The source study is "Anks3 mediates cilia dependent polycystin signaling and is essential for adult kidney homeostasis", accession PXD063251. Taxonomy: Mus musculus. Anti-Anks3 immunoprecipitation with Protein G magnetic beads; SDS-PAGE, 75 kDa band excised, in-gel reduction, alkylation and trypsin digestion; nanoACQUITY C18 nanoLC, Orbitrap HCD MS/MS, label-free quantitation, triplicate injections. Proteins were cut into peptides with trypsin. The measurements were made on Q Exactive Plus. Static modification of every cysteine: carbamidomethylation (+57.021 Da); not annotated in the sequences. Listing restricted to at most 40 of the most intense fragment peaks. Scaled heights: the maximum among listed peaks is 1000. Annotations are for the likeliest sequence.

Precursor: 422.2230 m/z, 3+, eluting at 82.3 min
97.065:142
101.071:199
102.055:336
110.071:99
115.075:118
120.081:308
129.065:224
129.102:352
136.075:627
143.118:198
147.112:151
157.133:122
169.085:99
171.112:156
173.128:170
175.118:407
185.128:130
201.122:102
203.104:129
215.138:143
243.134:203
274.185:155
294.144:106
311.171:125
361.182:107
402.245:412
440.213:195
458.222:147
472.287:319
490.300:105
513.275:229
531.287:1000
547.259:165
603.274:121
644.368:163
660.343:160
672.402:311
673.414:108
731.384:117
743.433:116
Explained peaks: 175.118 [y1 +R] | 274.185 [y2 +V] | 402.245 [y3 +Q] | 531.287 [y4 +E] | 644.368 [y5 +L] | 458.222 [b4] | 513.275 [y4-H2O] | 311.171 [b3-H2O] | 440.213 [b4-H2O] | 603.274 [b5-H2O] | 101.071 [a1] | 173.128 [int SL-CO] | 201.122 [int SL] | 215.138 [int LE-CO] | 243.134 [int LE] | 102.055 [imm E] | 136.075 [imm Y]
Interpretation: QSLEYLEQVR
How sure: 0.99
Calculated mass: 1263.6459 Da
Matched intensity: 55%
Backbone bonds with an ion: 6 of 9
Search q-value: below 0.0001
Protein match: GTP-binding protein 4 (Gtpbp4, Q99ME9)
Species: Mus musculus
Measured neutral mass: 1263.647 Da